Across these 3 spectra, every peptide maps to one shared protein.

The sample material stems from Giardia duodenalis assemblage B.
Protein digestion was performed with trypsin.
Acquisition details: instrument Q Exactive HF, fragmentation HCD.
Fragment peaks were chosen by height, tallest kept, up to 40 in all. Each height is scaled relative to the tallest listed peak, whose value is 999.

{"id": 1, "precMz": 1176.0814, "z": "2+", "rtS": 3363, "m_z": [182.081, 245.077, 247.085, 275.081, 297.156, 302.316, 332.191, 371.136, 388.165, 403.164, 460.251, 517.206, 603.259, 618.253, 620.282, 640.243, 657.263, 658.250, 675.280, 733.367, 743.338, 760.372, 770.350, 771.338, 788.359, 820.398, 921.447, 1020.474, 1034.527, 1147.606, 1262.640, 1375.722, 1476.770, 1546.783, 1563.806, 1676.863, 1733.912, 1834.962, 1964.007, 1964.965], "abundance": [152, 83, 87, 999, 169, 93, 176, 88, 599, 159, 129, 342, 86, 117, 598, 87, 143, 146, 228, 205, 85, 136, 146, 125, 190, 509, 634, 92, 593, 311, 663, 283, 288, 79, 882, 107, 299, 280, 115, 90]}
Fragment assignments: y3 +GQK at 332.191, y4 +Q at 460.251, y5 +C[Carbamidomethyl] at 620.282, y6 +I at 733.367, y7 +S at 820.398, y8 +T at 921.447, y9 +L at 1034.527, y10 +I at 1147.606, y11 +D at 1262.640, y12 +I at 1375.722, y13 +T at 1476.770, y14 +S at 1563.806, y16 +GI at 1733.912, y17 +T at 1834.962, y18 +E at 1964.007, b2 +NC[Carbamidomethyl] at 275.081, b3 +L at 388.165, b4 +E at 517.206, b5 +T at 618.253, b6 +G at 675.280, b7 +I at 788.359, y5-NH3 at 603.259, y14-NH3 at 1546.783, b3-NH3 at 371.136, b6-H2O at 657.263, b6-NH3 at 658.250, b7-H2O at 770.350, b7-NH3 at 771.338, a2 at 247.085, int. C[Carbamidomethyl]LE at 403.164
Call: NC[Carbamidomethyl]LETGISTIDILTSIC[Carbamidomethyl]QGQK
Confidence in the match: very high
Alternatives: none found

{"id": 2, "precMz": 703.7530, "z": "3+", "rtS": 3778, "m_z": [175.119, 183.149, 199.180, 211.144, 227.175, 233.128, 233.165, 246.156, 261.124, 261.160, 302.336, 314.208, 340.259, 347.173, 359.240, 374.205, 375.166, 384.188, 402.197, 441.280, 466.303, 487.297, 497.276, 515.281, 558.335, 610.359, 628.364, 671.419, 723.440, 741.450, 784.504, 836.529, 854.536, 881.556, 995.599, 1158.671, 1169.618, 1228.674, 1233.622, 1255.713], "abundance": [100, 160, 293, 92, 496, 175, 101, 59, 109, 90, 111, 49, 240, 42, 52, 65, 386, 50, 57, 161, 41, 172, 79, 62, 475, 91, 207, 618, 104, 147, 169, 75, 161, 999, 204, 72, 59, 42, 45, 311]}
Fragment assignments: y1 +R at 175.119, y2 +A at 246.156, y3 +I at 359.240, y4 +Q at 487.297, y5 +A at 558.335, y6 +L at 671.419, y7 +L at 784.504, y8 +P at 881.556, y8++ at 441.280, y9 +N at 995.599, y10 +Y at 1158.671, y11 +P at 1255.713, y11++ at 628.364, b2 +IL at 227.175, b3 +L at 340.259, b8 at 741.450, b9 +L at 854.536, b8-H2O at 723.440, b9-H2O at 836.529, a2 at 199.180, int. LP-CO at 183.149, int. LP at 211.144, int. PY-CO at 233.128, int. PY at 261.124, int. LLS at 314.208, int. LPY at 374.205, int. PYN at 375.166
Call: ILLLSGSGLPYNPLLAQIAR
Confidence in the match: very high
Alternatives: none found

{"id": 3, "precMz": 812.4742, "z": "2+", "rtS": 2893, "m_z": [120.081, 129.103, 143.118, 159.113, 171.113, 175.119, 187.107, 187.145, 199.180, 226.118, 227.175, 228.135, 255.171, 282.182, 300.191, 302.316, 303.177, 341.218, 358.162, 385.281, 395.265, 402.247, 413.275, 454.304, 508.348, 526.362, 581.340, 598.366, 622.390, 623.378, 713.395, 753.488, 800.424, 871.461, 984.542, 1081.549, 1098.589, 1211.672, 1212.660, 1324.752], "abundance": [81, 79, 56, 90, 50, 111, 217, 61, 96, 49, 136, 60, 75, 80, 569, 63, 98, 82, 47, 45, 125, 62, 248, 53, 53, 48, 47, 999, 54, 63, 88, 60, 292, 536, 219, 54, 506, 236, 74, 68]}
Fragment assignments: y1 +R at 175.119, y2 +Q at 303.177, y3 +V at 402.247, y5 +PV at 598.366, y6 +D at 713.395, y7 +S at 800.424, y8 +A at 871.461, y9 +L at 984.542, y10 +N at 1098.589, y11 +L at 1211.672, y12 +L at 1324.752, b2 +SV at 187.107, b3 +I at 300.191, b4 +L at 413.275, b5 +L at 526.362, b7 +NL at 753.488, y5-NH3 at 581.340, b3-H2O at 282.182, b4-H2O at 395.265, b5-H2O at 508.348, b6-H2O at 622.390, b6-NH3 at 623.378, a2 at 159.113, a4 at 385.281, int. IL-CO at 199.180, int. IL at 227.175, int. LN at 228.135, int. LLN at 341.218, int. ILLN at 454.304
Call: SVILLNLASDPVVQR
Confidence in the match: very high
Alternatives: none found

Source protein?
Vacuolar ATP synthase subunit B (QR46_0566, A0A132NZ60).

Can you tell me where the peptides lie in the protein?
NCLETGISTIDILTSICQGQK (141-161), ILLLSGSGLPYNPLLAQIAR (162-181), SVILLNLASDPVVQR (236-250).

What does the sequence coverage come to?
covered=56; length=498 residues; coverage=11%